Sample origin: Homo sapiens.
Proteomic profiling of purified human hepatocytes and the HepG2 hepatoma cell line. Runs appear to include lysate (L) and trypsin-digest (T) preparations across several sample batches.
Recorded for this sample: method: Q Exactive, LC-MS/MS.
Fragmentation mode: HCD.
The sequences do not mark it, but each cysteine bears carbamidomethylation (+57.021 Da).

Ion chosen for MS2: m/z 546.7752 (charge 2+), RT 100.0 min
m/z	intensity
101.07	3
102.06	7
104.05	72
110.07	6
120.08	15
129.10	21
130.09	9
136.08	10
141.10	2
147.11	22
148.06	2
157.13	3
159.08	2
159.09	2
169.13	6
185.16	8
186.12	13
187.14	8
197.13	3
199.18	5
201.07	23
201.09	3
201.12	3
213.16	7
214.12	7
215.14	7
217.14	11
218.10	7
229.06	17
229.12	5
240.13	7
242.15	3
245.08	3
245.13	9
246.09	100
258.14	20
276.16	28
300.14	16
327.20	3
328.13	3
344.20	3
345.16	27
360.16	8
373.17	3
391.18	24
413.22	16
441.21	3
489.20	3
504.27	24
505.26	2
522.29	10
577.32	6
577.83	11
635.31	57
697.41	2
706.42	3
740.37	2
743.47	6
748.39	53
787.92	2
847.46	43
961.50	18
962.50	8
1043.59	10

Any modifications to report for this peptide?
No.

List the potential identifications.
MNVLMLDEK
Assignment confidence: 0.99

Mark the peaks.
147.11 [y1]; 276.16 [y2]; 391.18 [y3]; 504.27 [y4]; 635.31 [y5]; 748.39 [y6]; 847.46 [y7]; 961.50 [y8]; 246.09 [b2]; 345.16 [b3]; 129.10 [y1-H2O]; 130.09 [y1-NH3]; 258.14 [y2-H2O]; 373.17 [y3-H2O]; 229.06 [b2-NH3]; 328.13 [b3-NH3]; 441.21 [b4-NH3]; 218.10 [a2]; 185.16 [int(VL-CO)]; 186.12 [int(NV-CO)]; 201.12 [int(LD-CO)]; 213.16 [int(VL)]; 214.12 [int(NV)]; 217.14 [int(LM-CO)]; 229.12 [int(LD)]; 245.08 [int(DE)]; 245.13 [int(LM)]; 327.20 [int(NVL)]; 344.20 [int(VLM)]; 360.16 [int(MLD)]; 489.20 [int(MLDE)]; 102.06 [immonium E]; 104.05 [immonium M]

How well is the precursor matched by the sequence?
theoretical_mz=546.7750; error=+0.3 ppm.

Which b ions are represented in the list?
b2 and b3.

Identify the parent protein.
Glycine amidinotransferase, mitochondrial (GATM, P50440), residues 360 to 368.